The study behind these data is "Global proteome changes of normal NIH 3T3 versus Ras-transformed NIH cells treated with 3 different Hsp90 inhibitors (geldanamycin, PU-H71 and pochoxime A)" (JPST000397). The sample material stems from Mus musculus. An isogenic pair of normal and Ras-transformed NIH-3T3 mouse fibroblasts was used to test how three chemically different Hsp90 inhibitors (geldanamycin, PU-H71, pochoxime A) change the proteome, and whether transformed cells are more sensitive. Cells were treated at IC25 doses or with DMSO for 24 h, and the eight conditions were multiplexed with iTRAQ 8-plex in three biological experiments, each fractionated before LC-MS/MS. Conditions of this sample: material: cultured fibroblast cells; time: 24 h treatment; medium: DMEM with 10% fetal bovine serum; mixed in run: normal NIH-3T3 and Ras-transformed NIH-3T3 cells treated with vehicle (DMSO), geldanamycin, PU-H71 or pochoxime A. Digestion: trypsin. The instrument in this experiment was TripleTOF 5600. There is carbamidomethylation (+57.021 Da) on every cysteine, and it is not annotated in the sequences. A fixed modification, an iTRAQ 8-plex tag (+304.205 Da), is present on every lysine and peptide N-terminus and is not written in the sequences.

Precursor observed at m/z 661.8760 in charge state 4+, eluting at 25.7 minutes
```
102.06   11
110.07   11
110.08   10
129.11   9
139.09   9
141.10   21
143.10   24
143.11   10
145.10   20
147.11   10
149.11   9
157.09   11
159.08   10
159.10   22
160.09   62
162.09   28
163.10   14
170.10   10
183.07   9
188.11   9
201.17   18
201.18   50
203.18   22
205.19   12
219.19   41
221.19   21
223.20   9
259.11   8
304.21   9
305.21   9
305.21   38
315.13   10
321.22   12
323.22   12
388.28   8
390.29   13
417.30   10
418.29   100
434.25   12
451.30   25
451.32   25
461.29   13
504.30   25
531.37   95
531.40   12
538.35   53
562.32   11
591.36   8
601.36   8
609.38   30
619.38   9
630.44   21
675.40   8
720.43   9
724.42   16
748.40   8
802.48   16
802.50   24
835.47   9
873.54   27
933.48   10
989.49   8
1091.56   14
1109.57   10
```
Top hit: IIVGDATEKGEAQDASK [99%]
Modified residues: only the fixed ones | Theoretical neutral mass: 2643.4847 Da | Precursor mass error: -3.7 ppm | Bond coverage: 10 of 16 | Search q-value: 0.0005 | From protein: Splicing factor 45 (Rbm17, Q8JZX4) | Location: 277-293 | Species: Mus musculus | Order taken from the database: G4-D5, T7-K9, G10-Q13
Annotated peaks: 451.32 -> y1, 538.35 -> y2, 609.38 -> y3, 724.42 -> y4, 1109.57 -> y8, 418.29 -> b1, 531.37 -> b2, 630.44 -> b3, 802.50 -> b5, 873.54 -> b6, 1091.56 -> y8-H2O, 315.13 -> AQD internal, 305.21 -> intact tag